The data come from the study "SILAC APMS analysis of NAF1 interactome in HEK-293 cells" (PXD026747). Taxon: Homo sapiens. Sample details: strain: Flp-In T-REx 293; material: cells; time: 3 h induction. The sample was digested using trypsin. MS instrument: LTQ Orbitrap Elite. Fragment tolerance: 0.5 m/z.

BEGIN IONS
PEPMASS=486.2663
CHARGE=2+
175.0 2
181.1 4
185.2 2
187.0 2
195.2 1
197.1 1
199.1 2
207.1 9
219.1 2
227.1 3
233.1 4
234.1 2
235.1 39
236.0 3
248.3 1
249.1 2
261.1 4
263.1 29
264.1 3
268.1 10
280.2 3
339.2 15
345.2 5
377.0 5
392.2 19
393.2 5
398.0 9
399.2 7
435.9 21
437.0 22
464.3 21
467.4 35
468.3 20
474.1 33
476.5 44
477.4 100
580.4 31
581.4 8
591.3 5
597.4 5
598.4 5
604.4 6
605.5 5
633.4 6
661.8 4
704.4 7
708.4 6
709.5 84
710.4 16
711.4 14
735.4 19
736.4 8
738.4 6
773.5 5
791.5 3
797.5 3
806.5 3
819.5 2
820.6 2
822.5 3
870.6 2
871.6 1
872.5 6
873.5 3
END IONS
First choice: VYELQASR(+6) (prob. 99%)
Explained intensity: 58% | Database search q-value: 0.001 | From protein: Eukaryotic translation initiation factor 3 subunit L (EIF3L, Q9Y262) | Location: 71-78 | Species: Homo sapiens | Residues the ladder does not order: none
Peak labels: 477.4: parent-H2O++, 709.5: y6, 235.1: a2, 467.4: y4, 580.4: y5, 263.1: b2, 437.0: y7++, 392.2: b3, 710.4: y6 13C, 339.2: y3, 268.1: y2, 581.4: y5 13C, 704.4: b6, 633.4: b5, 872.5: y7, 393.2: b3 13C, 181.1: y1, 791.5: b7, 873.5: y7 13C